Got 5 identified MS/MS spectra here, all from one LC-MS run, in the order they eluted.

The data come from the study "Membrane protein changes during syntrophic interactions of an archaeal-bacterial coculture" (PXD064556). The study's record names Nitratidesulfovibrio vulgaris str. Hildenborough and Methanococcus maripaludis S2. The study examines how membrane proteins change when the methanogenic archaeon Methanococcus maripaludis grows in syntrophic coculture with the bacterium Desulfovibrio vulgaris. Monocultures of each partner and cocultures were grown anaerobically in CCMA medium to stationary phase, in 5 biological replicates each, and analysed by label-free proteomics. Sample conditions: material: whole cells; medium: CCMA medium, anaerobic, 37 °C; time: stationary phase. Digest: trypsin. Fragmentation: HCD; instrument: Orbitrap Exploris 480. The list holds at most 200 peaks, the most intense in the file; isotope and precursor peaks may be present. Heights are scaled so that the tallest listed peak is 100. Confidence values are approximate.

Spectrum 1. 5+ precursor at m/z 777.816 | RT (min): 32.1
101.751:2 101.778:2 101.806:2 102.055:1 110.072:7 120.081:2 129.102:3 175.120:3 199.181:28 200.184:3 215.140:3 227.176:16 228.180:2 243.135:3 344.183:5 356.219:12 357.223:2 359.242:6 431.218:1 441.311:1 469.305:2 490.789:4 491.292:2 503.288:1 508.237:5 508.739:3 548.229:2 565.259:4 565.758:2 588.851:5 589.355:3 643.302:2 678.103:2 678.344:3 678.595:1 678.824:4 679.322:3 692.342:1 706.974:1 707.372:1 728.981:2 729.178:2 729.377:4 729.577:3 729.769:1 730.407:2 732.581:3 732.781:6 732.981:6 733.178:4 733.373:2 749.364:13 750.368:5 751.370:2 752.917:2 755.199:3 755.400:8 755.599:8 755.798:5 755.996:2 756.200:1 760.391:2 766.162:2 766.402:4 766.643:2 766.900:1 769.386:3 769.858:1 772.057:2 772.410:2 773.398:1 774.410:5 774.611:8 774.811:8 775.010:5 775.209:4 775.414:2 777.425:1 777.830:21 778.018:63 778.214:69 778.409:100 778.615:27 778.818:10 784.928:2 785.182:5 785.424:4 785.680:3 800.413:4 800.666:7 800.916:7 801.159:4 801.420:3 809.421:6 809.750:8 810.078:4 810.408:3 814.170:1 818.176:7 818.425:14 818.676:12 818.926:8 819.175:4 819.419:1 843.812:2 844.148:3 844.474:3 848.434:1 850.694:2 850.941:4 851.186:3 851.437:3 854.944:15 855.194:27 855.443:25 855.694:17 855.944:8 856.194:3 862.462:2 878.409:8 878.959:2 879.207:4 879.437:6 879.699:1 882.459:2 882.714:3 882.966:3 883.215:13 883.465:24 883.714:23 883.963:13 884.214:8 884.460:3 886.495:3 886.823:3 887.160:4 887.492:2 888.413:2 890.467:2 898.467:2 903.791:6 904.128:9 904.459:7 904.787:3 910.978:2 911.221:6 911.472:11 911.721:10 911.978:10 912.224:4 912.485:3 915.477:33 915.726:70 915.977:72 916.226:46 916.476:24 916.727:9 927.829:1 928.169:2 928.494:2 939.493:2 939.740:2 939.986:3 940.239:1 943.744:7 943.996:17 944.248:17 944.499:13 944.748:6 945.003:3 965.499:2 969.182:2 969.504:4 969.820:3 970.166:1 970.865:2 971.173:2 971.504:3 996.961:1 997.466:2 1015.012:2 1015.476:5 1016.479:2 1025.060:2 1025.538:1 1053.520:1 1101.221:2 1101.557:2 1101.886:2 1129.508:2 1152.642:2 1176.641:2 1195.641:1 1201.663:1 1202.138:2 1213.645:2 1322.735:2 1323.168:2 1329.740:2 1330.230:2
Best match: LLELFAHRPVPADGIARPYVIAEAGVNHEGSMDIAR
Estimated probability: 90%
Lower-ranked matches: n/a
Neutral mass: 3884.044 Da | Stretches of unproven order: F5-R8, P9-V10, P11-D13, G14-E23, S31-D33, I34-A35
Assigned peaks: a2 199.181, b2 227.176, y7 749.364, b3 356.219, y26(3+) iso1 904.128, y35(5+) iso1 755.400, y35(5+) iso2 755.599, prec-NH3(5+) iso1 774.611, y8 878.409, prec-NH3(5+) iso2 774.811, y23(3+) iso1 809.750, y26(3+) iso2 904.459, immonium H 110.072, y34(5+) iso1 732.781, y34(5+) iso2 732.981, y26(3+) 903.791, y3 359.242, y23(3+) 809.421, y9(2+) 508.237, prec-NH3(5+) 774.410, y35(5+) iso3 755.798, y7 iso1 750.368, y9 1015.476, prec-NH3(5+) iso3 775.010, b10(2+) 588.851, y10(2+) 565.259, y23(3+) iso2 810.078, y34(5+) iso3 733.178, y13(2+) 678.824, b25(3+) iso2 887.160, b8(2+) 490.789, y26(3+) iso3 904.787, y35(5+) 755.199, b25(3+) iso1 886.823, a2 iso1 200.184, y1 175.120, y9(2+) iso1 508.739, b10(2+) iso1 589.355, y34(5+) 732.581, b23(3+) iso1 844.148, y13(2+) iso1 679.322, b25(3+) 886.495, y23(3+) iso3 810.408, y10 1129.508, b4 469.305, b3 iso1 357.223, b2 iso1 228.180, y10(2+) iso1 565.758, immonium F 120.081, y12(2+) 643.302, b13(2+) 730.407, y9 iso1 1016.479, b23(3+) 843.812, y7 iso2 751.370, b8(2+) iso1 491.292, b25(3+) iso3 887.492, immonium E 102.055, y15-H2O(2+) 769.858, a4 441.311, y6 692.342

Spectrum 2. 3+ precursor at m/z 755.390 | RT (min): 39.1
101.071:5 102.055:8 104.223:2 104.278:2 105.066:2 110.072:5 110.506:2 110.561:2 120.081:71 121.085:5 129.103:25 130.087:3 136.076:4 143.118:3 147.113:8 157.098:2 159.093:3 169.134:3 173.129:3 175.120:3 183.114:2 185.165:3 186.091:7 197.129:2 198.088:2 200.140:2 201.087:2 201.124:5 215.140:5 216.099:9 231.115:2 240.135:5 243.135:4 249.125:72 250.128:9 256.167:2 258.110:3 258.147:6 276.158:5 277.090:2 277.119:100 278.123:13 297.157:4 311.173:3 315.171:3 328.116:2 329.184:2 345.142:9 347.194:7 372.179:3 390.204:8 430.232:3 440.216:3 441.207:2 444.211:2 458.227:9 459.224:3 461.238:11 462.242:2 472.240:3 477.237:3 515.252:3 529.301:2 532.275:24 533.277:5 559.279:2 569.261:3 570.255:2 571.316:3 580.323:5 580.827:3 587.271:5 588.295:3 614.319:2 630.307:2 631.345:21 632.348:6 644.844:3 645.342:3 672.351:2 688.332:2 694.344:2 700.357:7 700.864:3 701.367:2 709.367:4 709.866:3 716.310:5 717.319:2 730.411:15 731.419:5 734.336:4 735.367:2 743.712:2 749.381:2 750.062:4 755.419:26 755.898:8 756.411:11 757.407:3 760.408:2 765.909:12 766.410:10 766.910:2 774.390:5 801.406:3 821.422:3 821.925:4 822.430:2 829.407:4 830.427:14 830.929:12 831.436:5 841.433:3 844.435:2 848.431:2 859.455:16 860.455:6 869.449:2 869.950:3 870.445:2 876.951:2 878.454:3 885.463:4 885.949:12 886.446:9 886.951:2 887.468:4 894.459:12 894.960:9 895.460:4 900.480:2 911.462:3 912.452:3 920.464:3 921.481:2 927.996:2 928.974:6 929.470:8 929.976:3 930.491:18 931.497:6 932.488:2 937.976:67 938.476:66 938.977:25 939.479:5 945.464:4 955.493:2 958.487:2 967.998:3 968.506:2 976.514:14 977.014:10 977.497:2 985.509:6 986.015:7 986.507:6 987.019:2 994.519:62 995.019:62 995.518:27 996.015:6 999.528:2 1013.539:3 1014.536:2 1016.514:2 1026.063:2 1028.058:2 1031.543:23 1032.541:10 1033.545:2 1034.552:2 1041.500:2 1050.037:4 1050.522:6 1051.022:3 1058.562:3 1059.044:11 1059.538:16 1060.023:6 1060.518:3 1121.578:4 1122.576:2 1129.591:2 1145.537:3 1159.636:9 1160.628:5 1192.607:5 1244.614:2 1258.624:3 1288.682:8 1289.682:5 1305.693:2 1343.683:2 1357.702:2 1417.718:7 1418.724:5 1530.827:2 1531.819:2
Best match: FEISQELEEKTAEVVANAEK
Estimated probability: 99%
Lower-ranked matches: n/a
Neutral mass: 2263.148 Da | Stretches of unproven order: none
Assigned peaks: b2 277.119, a2 249.125, immonium F 120.081, y17(2+) 937.976, y17(2+) iso1 938.476, y18(2+) iso1 995.019, y18(2+) 994.519, y18(2+) iso2 995.518, y1-H2O 129.103, y17(2+) iso2 938.977, y5 532.275, y10 1031.543, y6 631.345, y9 930.491, y8 859.455, y19(2+) iso1 1059.538, y7 730.411, y15(2+) 830.427, b2 iso1 278.123, y16(2+) 894.459, y15(2+) iso1 830.929, y14(2+) 765.909, y16-NH3(2+) 885.949, y4 461.238, y19(2+) 1059.044, y14(2+) iso1 766.410, y10 iso1 1032.541, y16(2+) iso1 894.960, y16-NH3(2+) iso1 886.446, int. EISQ 458.227, y11 1159.636, int. SQ 216.099, a2 iso1 250.128, int. SQE 345.142, b3 390.204, y12 1288.682, y17-NH3(2+) 929.470, y1 147.113, immonium E 102.055, y18-H2O(2+) iso1 986.015, y13-H2O(2+) 700.357, y3 347.194, y13 1417.718, y8 iso1 860.455, y9 iso1 931.497, y6 iso1 632.348, y17-H2O(2+) 928.974, y18-H2O(2+) 985.509, y2-H2O 258.147, b19-H2O(2+) 1050.522, y18(2+) iso3 996.015, y2 276.158, int. IS 201.124, y15(2+) iso2 831.436, y12 iso1 1289.682, y13 iso1 1418.724, int. EI-CO 215.140, immonium F iso1 121.085, y7 iso1 731.419, y5 iso1 533.277, y17(2+) iso3 939.479, y11(2+) 580.323, immonium Q 101.071, y19-H2O(2+) 1050.037, y16-H2O(2+) 885.463, y13(2+) 709.367, y15-H2O(2+) iso1 821.925, b6 734.336, y16(2+) iso2 895.460, b7-H2O 829.407, int. EI 243.135, y17-NH3(2+) iso1 929.976, y15-H2O(2+) 821.422, y1-NH3 130.087, y12(2+) 644.844, int. ELE 372.179, b4 477.237, y13(2+) iso1 709.866, int. QE 258.110, b4-H2O 459.224, int. IS-CO 173.129, y11-H2O(2+) 571.316, y11(2+) iso1 580.827, b19-H2O(2+) iso1 1051.022, y8(2+) 430.232, y12(2+) iso1 645.342, y10-H2O 1013.539, y5-NH3 515.252, y13-H2O(2+) iso1 700.864, y10 iso3 1034.552, y3-H2O 329.184, y10 iso2 1033.545, y4 iso1 462.242, y16-NH3(2+) iso2 886.951, y14(2+) iso2 766.910, int. SQ-H2O 198.088, int. AE 201.087, y13-H2O(2+) iso2 701.367, y4-NH3 444.211, y6-NH3 614.319, b12-H2O(2+) 694.344, y10-H2O iso1 1014.536, int. IS-H2O 183.114, y15-H2O(2+) iso2 822.430, prec-H2O(3+) 749.381

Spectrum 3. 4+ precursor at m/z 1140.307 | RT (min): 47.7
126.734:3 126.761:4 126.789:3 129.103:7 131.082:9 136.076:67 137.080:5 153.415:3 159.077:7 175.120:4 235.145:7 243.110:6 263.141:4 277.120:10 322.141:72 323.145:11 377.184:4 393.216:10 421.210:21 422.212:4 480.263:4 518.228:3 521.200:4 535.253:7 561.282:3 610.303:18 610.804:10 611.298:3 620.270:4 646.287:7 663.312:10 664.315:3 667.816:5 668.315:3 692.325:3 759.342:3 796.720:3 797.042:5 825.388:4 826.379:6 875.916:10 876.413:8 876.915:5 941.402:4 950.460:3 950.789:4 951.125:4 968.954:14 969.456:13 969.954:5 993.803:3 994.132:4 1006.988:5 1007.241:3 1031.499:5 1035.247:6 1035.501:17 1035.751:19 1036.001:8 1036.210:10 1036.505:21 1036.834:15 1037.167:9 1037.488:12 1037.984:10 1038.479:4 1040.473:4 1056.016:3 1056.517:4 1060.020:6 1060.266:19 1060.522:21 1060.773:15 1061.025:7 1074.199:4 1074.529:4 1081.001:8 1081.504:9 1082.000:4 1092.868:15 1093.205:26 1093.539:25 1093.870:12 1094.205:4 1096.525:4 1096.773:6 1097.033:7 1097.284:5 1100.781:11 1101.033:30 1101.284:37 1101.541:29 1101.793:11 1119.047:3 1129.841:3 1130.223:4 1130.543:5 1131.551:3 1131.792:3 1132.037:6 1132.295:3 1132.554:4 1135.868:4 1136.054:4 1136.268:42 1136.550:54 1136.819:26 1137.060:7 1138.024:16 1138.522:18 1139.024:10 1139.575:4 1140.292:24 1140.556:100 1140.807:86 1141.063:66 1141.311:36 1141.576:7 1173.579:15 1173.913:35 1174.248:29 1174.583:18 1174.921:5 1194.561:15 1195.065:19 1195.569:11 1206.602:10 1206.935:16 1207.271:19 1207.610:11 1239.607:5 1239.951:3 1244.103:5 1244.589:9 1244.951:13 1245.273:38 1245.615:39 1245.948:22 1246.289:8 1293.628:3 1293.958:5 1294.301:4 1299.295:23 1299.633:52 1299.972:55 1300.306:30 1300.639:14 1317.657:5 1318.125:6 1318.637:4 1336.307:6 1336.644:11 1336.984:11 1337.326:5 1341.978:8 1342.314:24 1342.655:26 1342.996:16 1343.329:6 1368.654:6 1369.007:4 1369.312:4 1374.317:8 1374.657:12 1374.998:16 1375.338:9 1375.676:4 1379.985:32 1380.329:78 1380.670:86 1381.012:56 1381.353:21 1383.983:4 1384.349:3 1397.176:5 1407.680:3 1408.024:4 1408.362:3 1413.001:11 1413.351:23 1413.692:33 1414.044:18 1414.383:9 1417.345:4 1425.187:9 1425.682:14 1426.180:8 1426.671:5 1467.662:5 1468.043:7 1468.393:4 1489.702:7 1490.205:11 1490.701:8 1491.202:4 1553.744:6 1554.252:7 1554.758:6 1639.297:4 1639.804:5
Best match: SAYVNQYDVLEGIKEGGTFVLNSHWTSVEDMERELPASMR
Estimated probability: 99%
Lower-ranked matches: n/a
Neutral mass: 4557.199 Da | Stretches of unproven order: S1-A2, L10-E11, G12-I13, G16-F19, S27-E29, M31-E32, R33-L35, P36-M39
Assigned peaks: y36(3+) iso2 1380.670, y36(3+) iso1 1380.329, b3 322.141, immonium Y 136.076, y36(3+) iso3 1381.012, y34(3+) iso2 1299.972, y34(3+) iso1 1299.633, y38(4+) iso2 1101.284, y31(3+) iso1 1173.913, y36(3+) 1379.985, y34(3+) iso3 1300.306, y38(4+) iso1 1101.033, y38(4+) iso3 1101.541, y31(3+) iso2 1174.248, y35(3+) iso2 1342.655, y29(3+) iso1 1093.205, y29(3+) iso2 1093.539, y35(3+) iso1 1342.314, y34(3+) 1299.295, y37(4+) iso2 1060.522, b4 421.210, b19(2+) 1036.505, y37(4+) iso1 1060.266, y32(3+) iso2 1207.271, y20(2+) iso1 1195.065, y19(2+) iso1 1138.522, y31(3+) iso3 1174.583, y10(2+) 610.303, y32(3+) iso1 1206.935, y19(2+) 1138.024, y35(3+) iso3 1342.996, y31(3+) 1173.579, y29(3+) 1092.868, y20(2+) 1194.561, y37(4+) iso3 1060.773, y16(2+) 968.954, y25(2+) iso1 1425.682, y33(3+) 1244.951, y16(2+) iso1 969.456, y29(3+) iso3 1093.870, y17(2+) 1037.488, y26(2+) iso1 1490.205, y38(4+) 1100.781, y20(2+) iso2 1195.569, b3 iso1 323.145, y32(3+) iso3 1207.610, y10(2+) iso1 610.804, a4 393.216, y32(3+) 1206.602, y19(2+) iso2 1139.024, b6 663.312, y17(2+) iso1 1037.984, y15(2+) 875.916, a2 131.082, y25(2+) 1425.187, y18(2+) iso1 1081.504, y25(2+) iso2 1426.180, y18(2+) 1081.001, y15(2+) iso1 876.413, y35(3+) 1341.978, y26(2+) iso2 1490.701, int. YV-CO 235.145, b2 159.077, b6-NH3 646.287, y27(2+) iso1 1554.252, y26(2+) 1489.702, b5 535.253, y27(2+) iso2 1554.758, int. NQ 243.110, b7 826.379, y27(2+) 1553.744, y37(4+) 1060.020, y16(2+) iso2 969.954, y21(2+) 1244.103, y15(2+) iso2 876.915, y25(2+) iso3 1426.671, immonium Y iso1 137.080, y11(2+) 667.816, b8 941.402, y18(2+) iso2 1082.000, y26(2+) iso3 1491.202, y8(2+) 480.263, prec-NH3(4+) 1136.054, y17(2+) iso2 1038.479, int. NQYD 521.200, y25(3+) iso1 950.789, y25(3+) iso2 951.125, y1 175.120, int. YVN 377.184, b4 iso1 422.212, b9 1040.473, y14(2+) 825.388, int. YV 263.141, b5-NH3 518.228, y20(3+) 796.720, y25(3+) 950.460, y11(2+) iso1 668.315, y5 561.282, b6 iso1 664.315

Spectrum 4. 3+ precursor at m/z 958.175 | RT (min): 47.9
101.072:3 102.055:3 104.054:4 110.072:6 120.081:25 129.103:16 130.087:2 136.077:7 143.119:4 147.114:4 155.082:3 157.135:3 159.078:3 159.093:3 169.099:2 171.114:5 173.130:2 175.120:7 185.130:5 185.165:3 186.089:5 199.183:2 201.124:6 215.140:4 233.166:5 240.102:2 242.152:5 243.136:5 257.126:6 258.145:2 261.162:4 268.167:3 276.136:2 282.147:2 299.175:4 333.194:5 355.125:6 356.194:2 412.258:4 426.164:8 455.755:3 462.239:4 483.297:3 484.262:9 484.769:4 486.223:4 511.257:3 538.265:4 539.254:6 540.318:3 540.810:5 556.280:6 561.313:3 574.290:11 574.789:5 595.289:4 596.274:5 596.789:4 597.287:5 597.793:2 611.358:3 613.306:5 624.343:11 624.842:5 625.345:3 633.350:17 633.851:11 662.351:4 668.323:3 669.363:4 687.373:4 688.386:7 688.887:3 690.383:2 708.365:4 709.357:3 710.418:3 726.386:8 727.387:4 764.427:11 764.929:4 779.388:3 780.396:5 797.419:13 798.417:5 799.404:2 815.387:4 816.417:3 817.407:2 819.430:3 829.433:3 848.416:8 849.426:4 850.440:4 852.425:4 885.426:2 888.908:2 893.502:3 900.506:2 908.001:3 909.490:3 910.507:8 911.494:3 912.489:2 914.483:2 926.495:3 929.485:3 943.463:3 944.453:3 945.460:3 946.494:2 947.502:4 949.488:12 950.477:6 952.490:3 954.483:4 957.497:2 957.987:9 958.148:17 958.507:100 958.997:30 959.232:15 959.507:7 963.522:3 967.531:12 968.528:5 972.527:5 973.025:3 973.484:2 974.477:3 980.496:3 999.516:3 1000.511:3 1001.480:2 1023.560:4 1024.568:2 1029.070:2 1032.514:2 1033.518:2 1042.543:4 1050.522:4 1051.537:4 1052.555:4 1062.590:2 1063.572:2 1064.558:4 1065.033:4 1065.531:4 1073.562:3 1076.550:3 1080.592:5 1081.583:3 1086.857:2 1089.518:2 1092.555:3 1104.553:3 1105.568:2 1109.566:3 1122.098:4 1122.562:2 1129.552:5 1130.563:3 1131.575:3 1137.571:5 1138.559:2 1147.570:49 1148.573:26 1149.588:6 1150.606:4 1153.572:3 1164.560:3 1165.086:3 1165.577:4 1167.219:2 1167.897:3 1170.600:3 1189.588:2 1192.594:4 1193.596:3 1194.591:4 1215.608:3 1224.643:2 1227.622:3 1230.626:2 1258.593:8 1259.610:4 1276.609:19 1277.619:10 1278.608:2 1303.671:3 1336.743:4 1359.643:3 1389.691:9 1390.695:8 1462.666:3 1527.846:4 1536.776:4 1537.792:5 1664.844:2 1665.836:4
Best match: QQDAIGLALGLQGAFIEPTTGETVEWK
Estimated probability: 90%
Lower-ranked matches: n/a
Neutral mass: 2871.503 Da | Stretches of unproven order: D3-I5, G13-A14, G21-E22
Assigned peaks: y10 1147.570, y10 iso1 1148.573, immonium F 120.081, y11 1276.609, y1-H2O 129.103, b8 797.419, b10 967.531, y8 949.488, y10(2+) 574.290, y11 iso1 1277.619, y12 1389.691, b9 910.507, b7 726.386, y7 848.416, y12 iso1 1390.695, y11-H2O 1258.593, b4-NH3 426.164, b3-NH3 355.125, int. TV 201.124, b5-NH3 539.254, b2 257.126, b5 556.280, b6-NH3 596.274, int. IG 171.114, b11 1080.592, int. QG 186.089, int. AI 185.130, int. FI-CO 233.166, y13 iso1 1537.792, int. LQ 242.152, b8 iso1 798.417, y2 333.194, y10(2+) iso1 574.789, b6 613.306, y10-H2O 1129.552, b10 iso1 968.528, b8-NH3 780.396, int. IE 243.136, y5 662.351, y3 462.239, y9 1050.522, y13 1536.776, y1 147.114, b6-H2O 595.289, b7 iso1 727.387, y21-NH3(2+) 1122.098, int. IG-CO 143.119, b7-H2O 708.365, int. LGLQ 412.258, y7 iso1 849.426, int. FI 261.162, int. GLQ 299.175, b14 1336.743, b5-H2O 538.265, y15 iso1 1665.836, y22-NH3(2+) 1150.606, int. PTTGE 486.223, int. IE-CO 215.140, a1 101.072, prec-NH3(3+) 952.490, immonium W 159.093, int. TG 159.078, immonium E 102.055, y10-H2O iso1 1130.563, int. AI-CO 157.135, b7-NH3 709.357, y10-H2O iso2 1131.575, y4 561.313, b11-H2O 1062.590, b2-NH3 240.102, y9-H2O iso1 1033.518, b11-NH3 1063.572, y15 1664.844, y9-H2O 1032.514, int. GLQG 356.194, y1-NH3 130.087, y18-NH3(2+) 973.484, int. GAF 276.136, int. TV-CO 173.130
Another precursor seems to contribute: TTGNDLEERMESVKDALESSIPGIIAEKEEISSVR, charge 4, m/z 959.00; its peaks: y1 175.120, y6 690.383, y7 819.430, b13 1462.666, y14 1527.846

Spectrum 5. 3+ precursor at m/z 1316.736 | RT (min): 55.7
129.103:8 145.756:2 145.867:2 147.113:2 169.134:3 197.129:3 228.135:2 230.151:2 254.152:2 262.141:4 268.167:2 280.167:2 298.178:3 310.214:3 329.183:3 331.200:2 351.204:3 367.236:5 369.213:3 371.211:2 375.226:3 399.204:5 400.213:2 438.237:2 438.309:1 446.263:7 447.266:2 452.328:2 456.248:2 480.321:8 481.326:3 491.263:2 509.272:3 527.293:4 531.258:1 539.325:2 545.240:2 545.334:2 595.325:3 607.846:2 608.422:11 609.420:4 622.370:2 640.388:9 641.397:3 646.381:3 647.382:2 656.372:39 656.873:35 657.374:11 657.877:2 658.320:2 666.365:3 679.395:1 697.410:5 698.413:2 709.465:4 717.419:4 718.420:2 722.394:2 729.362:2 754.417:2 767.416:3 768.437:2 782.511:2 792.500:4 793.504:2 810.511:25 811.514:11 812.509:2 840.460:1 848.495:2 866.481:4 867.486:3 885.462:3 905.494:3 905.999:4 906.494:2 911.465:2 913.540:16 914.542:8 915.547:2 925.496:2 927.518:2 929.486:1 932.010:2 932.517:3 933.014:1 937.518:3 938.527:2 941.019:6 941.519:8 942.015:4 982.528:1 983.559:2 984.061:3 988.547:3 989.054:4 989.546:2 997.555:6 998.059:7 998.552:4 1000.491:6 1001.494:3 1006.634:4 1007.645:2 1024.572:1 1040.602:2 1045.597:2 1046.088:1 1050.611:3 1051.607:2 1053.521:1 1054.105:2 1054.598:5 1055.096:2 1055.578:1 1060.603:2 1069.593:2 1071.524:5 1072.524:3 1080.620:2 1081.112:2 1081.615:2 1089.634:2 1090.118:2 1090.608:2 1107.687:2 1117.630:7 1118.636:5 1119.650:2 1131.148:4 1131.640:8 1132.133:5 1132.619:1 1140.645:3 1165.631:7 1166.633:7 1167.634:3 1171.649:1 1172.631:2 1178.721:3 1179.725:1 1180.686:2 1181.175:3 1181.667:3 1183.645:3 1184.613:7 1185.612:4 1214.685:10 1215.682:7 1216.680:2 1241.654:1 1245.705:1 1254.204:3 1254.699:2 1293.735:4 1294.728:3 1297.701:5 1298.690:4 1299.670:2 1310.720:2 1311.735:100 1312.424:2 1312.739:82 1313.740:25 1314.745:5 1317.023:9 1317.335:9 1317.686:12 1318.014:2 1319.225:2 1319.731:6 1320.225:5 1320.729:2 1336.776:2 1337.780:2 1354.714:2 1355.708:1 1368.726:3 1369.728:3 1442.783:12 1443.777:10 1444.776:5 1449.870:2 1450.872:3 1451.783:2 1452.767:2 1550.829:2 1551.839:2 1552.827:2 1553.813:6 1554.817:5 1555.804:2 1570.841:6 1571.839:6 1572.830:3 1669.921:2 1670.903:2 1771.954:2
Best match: TTKPVIGIPVTASALGGMDALLATVQMPPGFPVATVALDK
Estimated probability: 99%
Lower-ranked matches: n/a
Neutral mass: 3947.186 Da | Stretches of unproven order: T1-K3, P4-I8, P9-V10, S13-A14, G16-D19, A23-T24, P32-V33
Assigned peaks: y13 1311.735, y13 iso1 1312.739, y13(2+) 656.372, y13(2+) iso1 656.873, b8 810.511, y13 iso2 1313.740, y9 913.540, y14 1442.783, y13(2+) iso2 657.374, b8 iso1 811.514, y14 iso1 1443.777, y12 1214.685, int. PVIGI 480.321, b24-NH3(2+) 1131.640, y9 iso1 914.542, y1-H2O 129.103, b20(2+) iso1 941.519, y11 1117.630, y23-NH3(2+) 1184.613, y4 446.263, y12 iso1 1215.682, b21(2+) iso1 998.059, y15-NH3 1553.813, b21(2+) 997.555, y15 iso1 1571.839, y15 1570.841, b27(2+) iso1 1319.731, b20(2+) 941.019, b27(2+) iso2 1320.225, y11 iso1 1118.636, y15-NH3 iso1 1554.817, b24-NH3(2+) iso1 1132.133, int. PVIG 367.236, b22(2+) iso1 1054.598, int. PPGF 399.204, y13 iso3 1314.745, y26-H2O(2+) 1297.701, y14 iso2 1444.776, y7 717.419, y13-H2O 1293.735, b21(2+) iso2 998.552, b24-H2O(2+) 1131.148, y2 262.141, b10 1006.634, b20(2+) iso2 942.015, b19(2+) iso1 905.999, b21-H2O(2+) iso1 989.054, b8-H2O 792.500, int. PV 197.129, b19(2+) 905.494, b25-NH3(2+) 1181.175, y6 646.381, int. PPGFPV 595.325, b21-H2O(2+) 988.547, y15 iso2 1572.830, int. PVT 298.178, int. PVTA 369.213, y13-H2O iso1 1294.728, int. TVQ 329.183, int. PVI 310.214, b25-NH3(2+) iso1 1181.667, int. PV-CO 169.134, int. PVIGI iso1 481.326, y3 375.226, b15 iso1 1450.872, b12 1178.721, b20-H2O(2+) iso1 932.517, b27(2+) 1319.225, b15 1449.870, b22(2+) 1054.105, b22-NH3(2+) 1045.597, int. PVTAS 456.248, y5 545.334, b10 iso1 1007.645, y1 147.113, b22(2+) iso2 1055.096, b20-H2O(2+) 932.010, y12 iso2 1216.680, b27(2+) iso3 1320.729, b3 331.200, y16 1669.921, y9 iso2 915.547, y12(2+) 607.846, y15-H2O 1552.827, b19(2+) iso2 906.494, int. GIP 268.167, y13(2+) iso3 657.877, b14 1336.776, b25-H2O(2+) 1180.686, prec-H2O(3+) 1310.720, int. VQ 228.135, y6 iso1 647.382, y10 1060.603, int. PVT-H2O 280.167, int. TK 230.151, y7 iso1 718.420, b23-H2O(2+) 1080.620, b8-H2O iso1 793.504, int. PVATVA 539.325, y4 iso1 447.266, b11 1107.687, b14 iso1 1337.780, y25-NH3(2+) 1241.654, int. KPVI 438.309, b12 iso1 1179.725, b20-H2O(2+) iso2 933.014